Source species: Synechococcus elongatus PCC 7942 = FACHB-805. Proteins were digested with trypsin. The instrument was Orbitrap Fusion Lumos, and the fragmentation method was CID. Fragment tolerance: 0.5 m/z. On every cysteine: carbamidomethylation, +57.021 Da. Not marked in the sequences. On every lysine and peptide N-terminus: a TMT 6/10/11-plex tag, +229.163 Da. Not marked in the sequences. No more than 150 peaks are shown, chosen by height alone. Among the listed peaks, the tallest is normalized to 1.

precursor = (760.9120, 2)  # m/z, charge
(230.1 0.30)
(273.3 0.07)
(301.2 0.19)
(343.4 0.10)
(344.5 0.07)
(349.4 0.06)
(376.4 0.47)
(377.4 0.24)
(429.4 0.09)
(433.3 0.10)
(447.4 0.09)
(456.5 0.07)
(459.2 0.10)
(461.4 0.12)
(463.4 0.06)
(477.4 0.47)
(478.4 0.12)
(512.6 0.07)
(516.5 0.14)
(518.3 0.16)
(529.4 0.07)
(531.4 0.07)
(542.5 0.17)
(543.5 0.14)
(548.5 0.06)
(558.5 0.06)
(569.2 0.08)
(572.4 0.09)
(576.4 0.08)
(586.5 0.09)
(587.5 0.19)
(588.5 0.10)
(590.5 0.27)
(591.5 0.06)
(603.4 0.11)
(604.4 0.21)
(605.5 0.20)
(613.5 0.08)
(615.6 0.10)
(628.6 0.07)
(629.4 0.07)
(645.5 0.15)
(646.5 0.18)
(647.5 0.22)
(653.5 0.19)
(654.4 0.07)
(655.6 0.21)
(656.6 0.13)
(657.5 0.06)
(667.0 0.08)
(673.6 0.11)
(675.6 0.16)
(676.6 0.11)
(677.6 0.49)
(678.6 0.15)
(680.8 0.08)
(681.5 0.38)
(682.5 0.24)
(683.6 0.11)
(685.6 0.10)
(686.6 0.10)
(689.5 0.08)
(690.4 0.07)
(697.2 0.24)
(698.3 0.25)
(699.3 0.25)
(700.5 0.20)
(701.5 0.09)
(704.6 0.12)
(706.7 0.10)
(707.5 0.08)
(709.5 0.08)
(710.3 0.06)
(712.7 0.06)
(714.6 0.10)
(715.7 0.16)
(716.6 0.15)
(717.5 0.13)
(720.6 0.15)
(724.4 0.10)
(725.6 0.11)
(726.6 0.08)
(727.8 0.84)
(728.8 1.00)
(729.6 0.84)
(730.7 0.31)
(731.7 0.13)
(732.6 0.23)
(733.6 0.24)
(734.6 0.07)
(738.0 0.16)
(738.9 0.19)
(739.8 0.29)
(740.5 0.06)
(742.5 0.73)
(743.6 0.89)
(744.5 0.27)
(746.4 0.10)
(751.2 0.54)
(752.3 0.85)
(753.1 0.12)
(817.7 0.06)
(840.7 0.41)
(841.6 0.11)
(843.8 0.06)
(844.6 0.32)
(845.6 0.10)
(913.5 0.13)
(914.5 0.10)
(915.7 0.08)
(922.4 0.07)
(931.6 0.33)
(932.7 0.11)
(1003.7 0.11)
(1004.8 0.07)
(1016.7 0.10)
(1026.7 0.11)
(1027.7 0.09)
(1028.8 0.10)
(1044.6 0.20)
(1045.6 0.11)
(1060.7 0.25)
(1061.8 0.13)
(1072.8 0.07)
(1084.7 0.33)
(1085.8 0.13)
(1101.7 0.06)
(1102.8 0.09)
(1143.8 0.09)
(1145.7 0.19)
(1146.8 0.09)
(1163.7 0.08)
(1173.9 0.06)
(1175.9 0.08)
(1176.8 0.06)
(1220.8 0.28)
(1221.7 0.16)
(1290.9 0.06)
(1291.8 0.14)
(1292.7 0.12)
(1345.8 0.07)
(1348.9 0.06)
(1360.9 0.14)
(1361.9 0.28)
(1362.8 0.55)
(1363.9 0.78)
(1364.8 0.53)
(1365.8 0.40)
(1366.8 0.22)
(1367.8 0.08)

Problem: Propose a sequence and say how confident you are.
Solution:
#1 ACGYYSITK: 99%

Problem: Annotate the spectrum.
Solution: a1 at 273.3, b1 at 301.2, y1 at 376.4, b2 at 461.4, y2 at 477.4, y2 M+1 at 478.4, b3 at 518.3, y3 at 590.5, y3 M+1 at 591.5, y4 at 677.6, y4 M+1 at 678.6, b4 at 681.5, precursor-H2O++ at 752.3, y5 at 840.7, y5 M+1 at 841.6, b5 at 844.6, b5 M+1 at 845.6, b6 at 931.6, b6 M+1 at 932.7, y6 at 1003.7, y6 M+1 at 1004.8, b7-H2O at 1026.7, b7-H2O M+1 at 1027.7, b7 at 1044.6, b7 M+1 at 1045.6, y7 at 1060.7, y7 M+1 at 1061.8, b8 at 1145.7, b8 M+1 at 1146.8, y8 at 1220.8, y8 M+1 at 1221.7

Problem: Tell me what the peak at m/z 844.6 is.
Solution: m/z 844.6 represents b5, namely the first 5 residues (ACGYY), charge 1+.

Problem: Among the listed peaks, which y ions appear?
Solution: y1, y2, y3, y4, y5, y6, y7 and y8.

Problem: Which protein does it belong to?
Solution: Transcriptional regulator AbrB (Synpcc7942_1969, Q31LS0), residues 30 to 38.

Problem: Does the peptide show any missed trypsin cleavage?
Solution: Missed cleavages: none.